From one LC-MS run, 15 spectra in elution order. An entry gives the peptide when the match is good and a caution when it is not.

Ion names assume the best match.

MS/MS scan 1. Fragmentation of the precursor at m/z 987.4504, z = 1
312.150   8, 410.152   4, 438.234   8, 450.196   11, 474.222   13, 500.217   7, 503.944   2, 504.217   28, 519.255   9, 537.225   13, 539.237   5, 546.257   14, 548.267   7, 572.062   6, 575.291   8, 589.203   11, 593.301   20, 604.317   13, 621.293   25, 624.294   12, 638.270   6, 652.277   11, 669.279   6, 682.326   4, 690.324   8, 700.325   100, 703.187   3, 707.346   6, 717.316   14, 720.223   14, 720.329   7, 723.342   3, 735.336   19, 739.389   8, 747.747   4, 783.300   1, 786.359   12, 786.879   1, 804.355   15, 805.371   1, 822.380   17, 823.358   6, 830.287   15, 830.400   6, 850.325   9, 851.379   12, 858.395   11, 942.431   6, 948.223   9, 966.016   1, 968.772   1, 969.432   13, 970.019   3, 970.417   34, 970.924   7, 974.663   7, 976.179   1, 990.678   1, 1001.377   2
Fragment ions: 504.217 [y4]; 700.325 [y6 +PV]; 858.395 [y8 +SA]; 621.293 [b6]; 735.336 [b7 +N]; 822.380 [b8 +S]; 682.326 [y6-H2O]; 717.316 [b7-H2O]; 804.355 [b8-H2O]; 593.301 [a6]; 707.346 [a7]; 969.432 [prec-H2O]; 970.417 [prec-NH3]; 805.371 [b8-H2O isotope]
Best match: ESAPVHNSF
Certainty: secure
Other candidates: none found
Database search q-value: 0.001
Order not fixed by the main ion series: S2-A3, P4-V5

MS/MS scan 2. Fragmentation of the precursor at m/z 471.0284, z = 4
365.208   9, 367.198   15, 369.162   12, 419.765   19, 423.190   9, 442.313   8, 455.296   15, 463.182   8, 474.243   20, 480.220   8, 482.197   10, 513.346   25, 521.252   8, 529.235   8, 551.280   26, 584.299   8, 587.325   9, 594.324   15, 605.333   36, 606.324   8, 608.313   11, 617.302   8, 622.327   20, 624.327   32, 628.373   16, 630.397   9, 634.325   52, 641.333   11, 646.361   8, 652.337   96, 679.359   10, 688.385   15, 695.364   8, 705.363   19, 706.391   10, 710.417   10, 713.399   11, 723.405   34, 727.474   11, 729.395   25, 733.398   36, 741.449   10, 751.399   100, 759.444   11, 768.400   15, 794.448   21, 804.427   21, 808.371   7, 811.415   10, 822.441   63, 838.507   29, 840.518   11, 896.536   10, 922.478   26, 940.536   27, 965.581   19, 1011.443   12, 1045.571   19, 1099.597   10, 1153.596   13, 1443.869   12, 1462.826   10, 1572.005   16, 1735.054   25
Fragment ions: 513.346 [y4]; 628.373 [y5 +D]; 741.449 [y6 +L]; 838.507 [y7 +P]; 419.765 [y7 2+]; 624.327 [b5]; 1735.054 [b14]; 713.399 [y12-NH3 2+]; 606.324 [b5-H2O]
Best match: FYKGKKYKPLDLRPK
Certainty: probable
Other candidates: none found
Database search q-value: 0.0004
Order not fixed by the main ion series: F1-K5, K6-K8, L12-P14

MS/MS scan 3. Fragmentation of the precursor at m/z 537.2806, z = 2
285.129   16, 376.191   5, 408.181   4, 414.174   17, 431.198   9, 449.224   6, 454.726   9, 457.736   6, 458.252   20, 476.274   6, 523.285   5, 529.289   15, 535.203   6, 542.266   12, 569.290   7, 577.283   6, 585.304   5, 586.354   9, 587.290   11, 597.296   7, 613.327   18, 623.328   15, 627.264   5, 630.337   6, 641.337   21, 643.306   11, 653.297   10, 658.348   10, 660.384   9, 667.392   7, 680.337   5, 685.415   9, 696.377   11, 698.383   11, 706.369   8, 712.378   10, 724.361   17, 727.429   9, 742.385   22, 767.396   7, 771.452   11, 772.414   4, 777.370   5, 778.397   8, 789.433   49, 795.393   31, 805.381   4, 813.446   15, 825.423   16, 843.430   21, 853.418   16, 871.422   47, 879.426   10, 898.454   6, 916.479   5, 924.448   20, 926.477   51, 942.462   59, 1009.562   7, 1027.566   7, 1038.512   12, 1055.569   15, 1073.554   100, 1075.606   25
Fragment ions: 660.384 [y6]; 789.433 [y7 +E]; 926.477 [y8 +H]; 285.129 [b2 +FH]; 414.174 [b3 +E]; 542.266 [b4 +K]; 641.337 [b5 +V]; 742.385 [b6 +T]; 871.422 [b7 +E]; 942.462 [b8 +A]; 772.414 [y7-NH3]; 623.328 [b5-H2O]; 724.361 [b6-H2O]; 853.418 [b7-H2O]; 924.448 [b8-H2O]; 843.430 [a7]; 1073.554 [prec]; 458.252 [internal-EKVT]
Best match: FHEKVTEAL
Certainty: secure
Other candidates: none found
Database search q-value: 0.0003
Order not fixed by the main ion series: none

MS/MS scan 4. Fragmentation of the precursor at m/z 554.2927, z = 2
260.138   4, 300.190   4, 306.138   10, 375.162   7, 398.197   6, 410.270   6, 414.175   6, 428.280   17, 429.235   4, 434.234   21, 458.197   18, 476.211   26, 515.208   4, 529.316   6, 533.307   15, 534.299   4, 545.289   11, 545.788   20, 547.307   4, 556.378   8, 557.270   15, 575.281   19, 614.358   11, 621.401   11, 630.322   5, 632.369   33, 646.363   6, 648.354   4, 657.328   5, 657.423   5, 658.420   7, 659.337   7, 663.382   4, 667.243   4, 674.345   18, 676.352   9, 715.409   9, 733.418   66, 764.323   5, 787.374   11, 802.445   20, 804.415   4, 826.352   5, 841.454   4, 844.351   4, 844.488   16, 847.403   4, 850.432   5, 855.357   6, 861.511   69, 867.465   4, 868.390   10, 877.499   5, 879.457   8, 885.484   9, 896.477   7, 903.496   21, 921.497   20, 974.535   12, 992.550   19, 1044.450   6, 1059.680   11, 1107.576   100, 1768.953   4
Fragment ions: 306.138 [y2 +TW]; 434.234 [y3 +K]; 533.307 [y4 +V]; 632.369 [y5 +V]; 733.418 [y6 +T]; 861.511 [y7 +K]; 992.550 [y8 +M]; 375.162 [b3 +DMK]; 476.211 [b4 +T]; 575.281 [b5 +V]; 674.345 [b6 +V]; 802.445 [b7 +K]; 903.496 [b8 +T]; 614.358 [y5-H2O]; 715.409 [y6-H2O]; 844.488 [y7-NH3]; 974.535 [y8-H2O]; 458.197 [b4-H2O]; 557.270 [b5-H2O]; 657.328 [b6-NH3]; 885.484 [b8-H2O]; 545.289 [prec-H2O 2+]; 545.788 [prec-NH3 2+]; 1107.576 [prec]; 260.138 [internal-MK]; 300.190 [internal-TVV]; 428.280 [internal-KTVV]
Best match: DMKTVVKTW
Certainty: secure
Other candidates: none found
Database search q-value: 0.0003
Order not fixed by the main ion series: none

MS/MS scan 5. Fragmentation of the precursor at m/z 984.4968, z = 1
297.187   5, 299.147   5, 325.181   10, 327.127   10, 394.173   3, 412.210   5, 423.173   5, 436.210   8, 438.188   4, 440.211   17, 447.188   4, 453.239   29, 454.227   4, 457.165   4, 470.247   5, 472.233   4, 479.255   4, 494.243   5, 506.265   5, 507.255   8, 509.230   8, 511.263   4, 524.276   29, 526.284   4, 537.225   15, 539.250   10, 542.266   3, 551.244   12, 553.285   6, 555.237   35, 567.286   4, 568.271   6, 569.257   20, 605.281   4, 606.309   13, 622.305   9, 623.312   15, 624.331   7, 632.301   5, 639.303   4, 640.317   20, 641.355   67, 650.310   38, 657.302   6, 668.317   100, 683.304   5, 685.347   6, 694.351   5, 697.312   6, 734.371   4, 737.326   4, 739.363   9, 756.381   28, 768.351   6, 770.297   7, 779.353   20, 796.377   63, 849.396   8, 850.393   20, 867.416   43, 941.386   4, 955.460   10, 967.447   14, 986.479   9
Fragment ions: 641.355 [y6]; 756.381 [y7 +D]; 555.237 [b5]; 668.317 [b6 +I]; 796.377 [b7 +Q]; 867.416 [b8 +A]; 624.331 [y6-NH3]; 739.363 [y7-NH3]; 537.225 [b5-H2O]; 650.310 [b6-H2O]; 779.353 [b7-NH3]; 849.396 [b8-H2O]; 850.393 [b8-NH3]; 640.317 [a6]; 325.181 [internal-PNI]; 327.127 [internal-DPN]; 440.211 [internal-DPNI]; 453.239 [internal-PNIQ]; 524.276 [internal-PNIQA]
Best match: EVDPNIQAV
Certainty: secure
Other candidates: none found
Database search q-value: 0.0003
Order not fixed by the main ion series: E1-V2, P4-N5

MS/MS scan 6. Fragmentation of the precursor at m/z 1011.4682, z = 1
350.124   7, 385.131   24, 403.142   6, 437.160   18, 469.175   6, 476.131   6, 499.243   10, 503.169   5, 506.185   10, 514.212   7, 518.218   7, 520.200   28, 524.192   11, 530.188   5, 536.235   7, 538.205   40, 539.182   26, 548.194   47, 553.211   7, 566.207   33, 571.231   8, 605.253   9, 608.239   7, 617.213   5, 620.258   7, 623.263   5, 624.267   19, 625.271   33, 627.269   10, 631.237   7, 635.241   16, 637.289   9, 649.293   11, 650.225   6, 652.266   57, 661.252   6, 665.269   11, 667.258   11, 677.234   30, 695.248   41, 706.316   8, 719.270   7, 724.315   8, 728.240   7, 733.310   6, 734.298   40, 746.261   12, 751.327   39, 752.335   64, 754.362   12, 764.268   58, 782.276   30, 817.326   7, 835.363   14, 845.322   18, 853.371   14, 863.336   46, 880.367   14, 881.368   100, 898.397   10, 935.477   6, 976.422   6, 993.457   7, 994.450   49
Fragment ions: 539.182 [b5]; 652.266 [b6 +I]; 751.327 [b7 +V]; 880.367 [b8 +E]; 635.241 [b6-NH3]; 733.310 [b7-H2O]; 734.298 [b7-NH3]; 863.336 [b8-NH3]; 624.267 [a6]; 993.457 [prec-H2O]; 994.450 [prec-NH3]
Best match: DHDGNIVEL
Certainty: secure
Other candidates: none found
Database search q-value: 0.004
Order not fixed by the main ion series: D1-N5

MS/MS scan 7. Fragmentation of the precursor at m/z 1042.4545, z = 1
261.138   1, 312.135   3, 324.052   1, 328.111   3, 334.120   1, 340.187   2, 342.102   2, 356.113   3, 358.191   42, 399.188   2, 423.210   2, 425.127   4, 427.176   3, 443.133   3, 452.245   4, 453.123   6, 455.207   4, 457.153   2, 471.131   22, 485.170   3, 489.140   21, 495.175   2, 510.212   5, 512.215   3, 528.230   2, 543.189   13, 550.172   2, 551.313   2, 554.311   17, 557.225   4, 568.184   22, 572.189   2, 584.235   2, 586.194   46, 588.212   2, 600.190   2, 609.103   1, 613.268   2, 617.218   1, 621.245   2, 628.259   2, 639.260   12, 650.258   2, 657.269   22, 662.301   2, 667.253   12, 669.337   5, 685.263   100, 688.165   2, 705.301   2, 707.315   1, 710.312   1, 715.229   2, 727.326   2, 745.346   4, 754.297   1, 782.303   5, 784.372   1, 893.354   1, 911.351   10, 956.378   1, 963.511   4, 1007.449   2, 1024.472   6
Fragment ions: 261.138 [y2 +EI]; 358.191 [y3 +P]; 554.311 [y5 +PV]; 669.337 [y6 +D]; 784.372 [y7 +D]; 489.140 [b4]; 586.194 [b5 +P]; 685.263 [b6 +V]; 782.303 [b7 +P]; 911.351 [b8 +E]; 340.187 [y3-H2O]; 471.131 [b4-H2O]; 568.184 [b5-H2O]; 667.253 [b6-H2O]; 893.354 [b8-H2O]; 657.269 [a6]; 328.111 [internal-DDP]; 427.176 [internal-DDPV]; 457.153 [internal-EDDP]
Best match: EEDDPVPEI
Certainty: secure
Other candidates: none found
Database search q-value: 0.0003
Order not fixed by the main ion series: none

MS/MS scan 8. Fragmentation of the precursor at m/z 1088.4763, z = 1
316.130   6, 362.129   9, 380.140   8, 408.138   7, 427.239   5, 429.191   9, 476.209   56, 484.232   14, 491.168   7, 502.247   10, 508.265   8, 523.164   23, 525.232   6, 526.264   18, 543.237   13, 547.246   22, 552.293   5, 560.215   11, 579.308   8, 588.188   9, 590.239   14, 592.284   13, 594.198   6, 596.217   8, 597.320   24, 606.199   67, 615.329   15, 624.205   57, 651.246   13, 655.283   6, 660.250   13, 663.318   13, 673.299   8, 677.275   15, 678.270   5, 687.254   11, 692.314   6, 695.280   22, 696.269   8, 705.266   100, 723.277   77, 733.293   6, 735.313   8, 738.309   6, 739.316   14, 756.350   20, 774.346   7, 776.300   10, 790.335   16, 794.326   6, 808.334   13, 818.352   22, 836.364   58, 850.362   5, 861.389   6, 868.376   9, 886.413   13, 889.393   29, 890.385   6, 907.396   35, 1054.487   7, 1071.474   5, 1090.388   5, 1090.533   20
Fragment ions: 408.138 [b3 +DEY]; 523.164 [b4 +D]; 624.205 [b5 +T]; 723.277 [b6 +V]; 836.364 [b7 +L]; 907.396 [b8 +A]; 606.199 [b5-H2O]; 705.266 [b6-H2O]; 818.352 [b7-H2O]; 889.393 [b8-H2O]; 380.140 [a3]; 596.217 [a5]; 695.280 [a6]; 890.385 [b8-H2O isotope]
Best match: DEYDTVLAY
Certainty: secure
Other candidates: none found
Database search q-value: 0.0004
Order not fixed by the main ion series: D1-Y3

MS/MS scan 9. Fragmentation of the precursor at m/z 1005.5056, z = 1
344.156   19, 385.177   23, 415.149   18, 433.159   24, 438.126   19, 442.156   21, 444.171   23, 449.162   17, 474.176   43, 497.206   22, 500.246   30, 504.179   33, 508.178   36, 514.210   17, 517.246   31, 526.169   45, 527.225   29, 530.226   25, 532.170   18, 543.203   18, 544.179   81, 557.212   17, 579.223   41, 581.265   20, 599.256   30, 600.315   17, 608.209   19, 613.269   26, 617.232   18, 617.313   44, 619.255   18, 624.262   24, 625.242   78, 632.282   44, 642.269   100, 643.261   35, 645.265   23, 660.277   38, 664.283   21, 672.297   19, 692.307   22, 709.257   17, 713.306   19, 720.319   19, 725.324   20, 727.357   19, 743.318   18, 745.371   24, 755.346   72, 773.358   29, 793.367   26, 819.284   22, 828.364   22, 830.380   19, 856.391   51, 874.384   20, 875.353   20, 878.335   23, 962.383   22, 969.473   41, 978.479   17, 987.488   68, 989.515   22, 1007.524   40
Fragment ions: 474.176 [b4]; 660.277 [b6 +SV]; 773.358 [b7 +L]; 874.384 [b8 +T]; 543.203 [b5-H2O]; 544.179 [b5-NH3]; 642.269 [b6-H2O]; 643.261 [b6-NH3]; 755.346 [b7-H2O]; 856.391 [b8-H2O]; 632.282 [a6]; 745.371 [a7]; 987.488 [prec-H2O]; 433.159 [internal-ESES]
Best match: QESESVLTL
Certainty: favoured
Other candidates: FWYYITL - outside chance
The fragments do not clearly separate these candidates.

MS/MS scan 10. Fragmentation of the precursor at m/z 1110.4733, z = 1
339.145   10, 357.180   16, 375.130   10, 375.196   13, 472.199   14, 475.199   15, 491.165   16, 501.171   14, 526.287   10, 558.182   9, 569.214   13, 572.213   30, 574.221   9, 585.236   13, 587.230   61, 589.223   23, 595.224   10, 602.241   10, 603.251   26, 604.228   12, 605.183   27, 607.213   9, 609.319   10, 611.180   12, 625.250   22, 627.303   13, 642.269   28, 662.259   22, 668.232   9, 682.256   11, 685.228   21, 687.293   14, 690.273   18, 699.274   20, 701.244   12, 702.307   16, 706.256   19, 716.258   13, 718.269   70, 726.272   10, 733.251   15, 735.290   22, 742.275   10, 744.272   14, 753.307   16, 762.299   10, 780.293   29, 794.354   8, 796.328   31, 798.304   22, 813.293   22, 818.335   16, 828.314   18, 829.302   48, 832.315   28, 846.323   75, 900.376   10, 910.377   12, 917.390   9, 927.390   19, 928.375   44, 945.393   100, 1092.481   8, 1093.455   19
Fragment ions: 357.180 [b3 +NEI]; 472.199 [b4 +D]; 587.230 [b5 +D]; 718.269 [b6 +M]; 846.323 [b7 +Q]; 945.393 [b8 +V]; 375.196 [y3-H2O]; 569.214 [b5-H2O]; 701.244 [b6-NH3]; 828.314 [b7-H2O]; 829.302 [b7-NH3]; 927.390 [b8-H2O]; 928.375 [b8-NH3]; 690.273 [a6]; 818.335 [a7]; 917.390 [a8]; 1092.481 [prec-H2O]; 1093.455 [prec-NH3]; 375.130 [internal-DMQ]
Best match: NEIDDMQVF
Certainty: secure
Other candidates: none found
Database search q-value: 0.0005
Order not fixed by the main ion series: N1-I3

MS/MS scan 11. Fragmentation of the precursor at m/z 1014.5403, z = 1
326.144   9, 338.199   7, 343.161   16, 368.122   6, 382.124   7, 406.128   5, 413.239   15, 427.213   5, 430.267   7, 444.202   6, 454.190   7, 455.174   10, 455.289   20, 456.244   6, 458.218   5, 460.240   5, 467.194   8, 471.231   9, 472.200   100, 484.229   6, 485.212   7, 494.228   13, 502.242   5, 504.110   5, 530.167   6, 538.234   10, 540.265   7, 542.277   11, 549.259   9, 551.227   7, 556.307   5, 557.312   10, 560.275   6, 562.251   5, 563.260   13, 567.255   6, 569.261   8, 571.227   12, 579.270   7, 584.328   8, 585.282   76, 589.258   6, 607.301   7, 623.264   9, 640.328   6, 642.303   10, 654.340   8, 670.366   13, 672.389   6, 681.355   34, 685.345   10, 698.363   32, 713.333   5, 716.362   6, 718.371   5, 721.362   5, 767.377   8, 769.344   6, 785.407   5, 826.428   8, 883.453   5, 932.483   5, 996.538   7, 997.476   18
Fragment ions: 430.267 [y4]; 672.389 [y6 +EI]; 343.161 [b3 +NEV]; 472.200 [b4 +E]; 585.282 [b5 +I]; 698.363 [b6 +L]; 826.428 [b7 +Q]; 883.453 [b8 +G]; 413.239 [y4-NH3]; 454.190 [b4-H2O]; 455.174 [b4-NH3]; 681.355 [b6-NH3]; 444.202 [a4]; 670.366 [a6]; 996.538 [prec-H2O]; 455.289 [internal-VEIL]
Best match: NEVEILQGL
Certainty: secure
Other candidates: none found
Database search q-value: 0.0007
Order not fixed by the main ion series: N1-V3

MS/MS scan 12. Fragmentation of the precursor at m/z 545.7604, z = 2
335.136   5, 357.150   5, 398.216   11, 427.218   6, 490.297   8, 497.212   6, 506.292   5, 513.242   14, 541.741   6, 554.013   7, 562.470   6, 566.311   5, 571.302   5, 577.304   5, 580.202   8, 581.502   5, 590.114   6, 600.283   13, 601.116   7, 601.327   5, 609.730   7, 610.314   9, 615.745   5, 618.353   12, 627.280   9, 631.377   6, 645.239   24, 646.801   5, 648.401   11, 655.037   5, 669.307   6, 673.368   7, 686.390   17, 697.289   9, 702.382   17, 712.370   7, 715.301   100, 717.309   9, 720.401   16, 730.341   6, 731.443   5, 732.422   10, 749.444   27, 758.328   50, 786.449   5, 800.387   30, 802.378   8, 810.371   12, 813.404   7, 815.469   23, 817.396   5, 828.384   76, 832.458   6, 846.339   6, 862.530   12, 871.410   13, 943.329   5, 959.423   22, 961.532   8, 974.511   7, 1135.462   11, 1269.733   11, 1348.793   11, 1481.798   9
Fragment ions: 398.216 [b3 +FHL]; 513.242 [b4 +D]; 715.301 [b6 +SD]; 828.384 [b7 +L]; 959.423 [b8 +M]; 697.289 [b6-H2O]; 810.371 [b7-H2O]; 800.387 [a7]
Best match: FHLDSDLML
Certainty: secure
Other candidates: none found
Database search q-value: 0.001
Order not fixed by the main ion series: F1-L3, S5-D6

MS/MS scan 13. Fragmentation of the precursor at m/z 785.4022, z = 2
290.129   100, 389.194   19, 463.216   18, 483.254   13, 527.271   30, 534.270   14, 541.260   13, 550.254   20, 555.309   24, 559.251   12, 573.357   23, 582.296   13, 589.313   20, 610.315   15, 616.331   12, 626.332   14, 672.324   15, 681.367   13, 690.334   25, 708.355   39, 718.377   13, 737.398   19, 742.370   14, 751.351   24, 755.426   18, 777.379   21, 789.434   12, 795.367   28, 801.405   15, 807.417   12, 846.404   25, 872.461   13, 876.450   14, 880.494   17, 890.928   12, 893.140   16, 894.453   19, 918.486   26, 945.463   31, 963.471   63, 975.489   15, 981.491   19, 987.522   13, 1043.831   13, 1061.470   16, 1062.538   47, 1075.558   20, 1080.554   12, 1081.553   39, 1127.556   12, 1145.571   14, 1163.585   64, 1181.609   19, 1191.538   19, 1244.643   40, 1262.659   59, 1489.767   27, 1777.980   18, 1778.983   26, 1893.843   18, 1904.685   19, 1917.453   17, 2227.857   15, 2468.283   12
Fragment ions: 290.129 [y3 +PSS]; 389.194 [y4 +V]; 589.313 [y6 +VT]; 975.489 [y10]; 1062.538 [y11 +S]; 708.355 [b7]; 795.367 [b8 +S]; 981.491 [b10 +SV]; 1080.554 [b11 +V]; 1181.609 [b12 +T]; 690.334 [b7-H2O]; 777.379 [b8-H2O]; 963.471 [b10-H2O]; 1163.585 [b12-H2O]; 1262.659 [b13-H2O]
Best match: SSGLYSLSSVVTVPSS
Certainty: probable
Other candidates: none found
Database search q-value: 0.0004
Order not fixed by the main ion series: S1-Y5, S9-V10, P14-S16

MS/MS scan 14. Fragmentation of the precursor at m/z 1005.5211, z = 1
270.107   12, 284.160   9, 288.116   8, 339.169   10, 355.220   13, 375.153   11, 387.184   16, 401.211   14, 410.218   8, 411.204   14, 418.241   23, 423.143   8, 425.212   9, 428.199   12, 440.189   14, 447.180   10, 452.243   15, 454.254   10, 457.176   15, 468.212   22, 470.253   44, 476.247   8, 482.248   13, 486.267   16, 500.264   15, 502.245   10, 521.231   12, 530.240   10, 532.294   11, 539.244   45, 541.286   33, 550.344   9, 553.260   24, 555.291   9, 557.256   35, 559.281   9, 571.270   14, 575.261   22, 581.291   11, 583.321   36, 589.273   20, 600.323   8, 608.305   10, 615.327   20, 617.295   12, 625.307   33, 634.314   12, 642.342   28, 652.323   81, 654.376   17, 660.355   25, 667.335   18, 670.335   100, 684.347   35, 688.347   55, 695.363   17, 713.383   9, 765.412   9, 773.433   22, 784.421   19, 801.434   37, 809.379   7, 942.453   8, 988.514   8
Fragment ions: 288.116 [b3 +AES]; 387.184 [b4 +V]; 575.261 [b6 +ST]; 688.347 [b7 +L]; 801.434 [b8 +I]; 557.256 [b6-H2O]; 670.335 [b7-H2O]; 660.355 [a7]; 773.433 [a8]
Best match: AESVSTLIW
Certainty: secure
Other candidates: none found
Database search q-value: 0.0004
Order not fixed by the main ion series: A1-S3, S5-T6

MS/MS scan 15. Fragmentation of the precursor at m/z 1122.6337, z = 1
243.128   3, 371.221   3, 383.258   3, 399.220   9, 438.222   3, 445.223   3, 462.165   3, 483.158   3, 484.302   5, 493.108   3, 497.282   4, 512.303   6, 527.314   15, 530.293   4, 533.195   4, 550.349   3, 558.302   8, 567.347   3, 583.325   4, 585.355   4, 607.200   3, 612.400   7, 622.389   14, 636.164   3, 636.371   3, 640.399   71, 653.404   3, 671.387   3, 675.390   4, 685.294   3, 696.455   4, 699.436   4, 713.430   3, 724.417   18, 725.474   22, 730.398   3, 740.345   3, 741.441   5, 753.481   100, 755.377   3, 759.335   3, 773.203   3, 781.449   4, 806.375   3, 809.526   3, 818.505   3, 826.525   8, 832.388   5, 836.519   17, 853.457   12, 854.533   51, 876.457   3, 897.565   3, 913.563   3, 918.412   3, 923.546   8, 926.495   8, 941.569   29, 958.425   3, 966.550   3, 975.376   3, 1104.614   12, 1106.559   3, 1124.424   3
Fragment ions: 724.417 [y6]; 853.457 [y7 +E]; 966.550 [y8 +I]; 399.220 [b4]; 527.314 [b5 +K]; 640.399 [b6 +L]; 753.481 [b7 +L]; 854.533 [b8 +T]; 941.569 [b9 +S]; 622.389 [b6-H2O]; 836.519 [b8-H2O]; 923.546 [b9-H2O]; 371.221 [a4]; 612.400 [a6]; 826.525 [a8]; 913.563 [a9]; 1104.614 [prec-H2O]; 243.128 [internal-IE]; 484.302 [internal-IEKL]
Best match: GVIEKLLTSY
Certainty: secure
Other candidates: none found
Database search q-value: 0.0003
Order not fixed by the main ion series: G1-V2

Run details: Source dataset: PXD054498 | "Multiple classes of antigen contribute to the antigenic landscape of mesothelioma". This sample is of Homo sapiens origin. Pleural effusion cells lysed; HLA class I complexes immunoprecipitated with W6/32 on Protein A resin, eluted with 10% acetic acid, filtered through a 5 kDa cutoff; Evosep One Whisper 20 SPD, timsTOF Pro 2 DDA with iRT peptides. The spectra come from peptides that were not subjected to protease digestion. Instrument | Bruker Daltonics timsTOF series.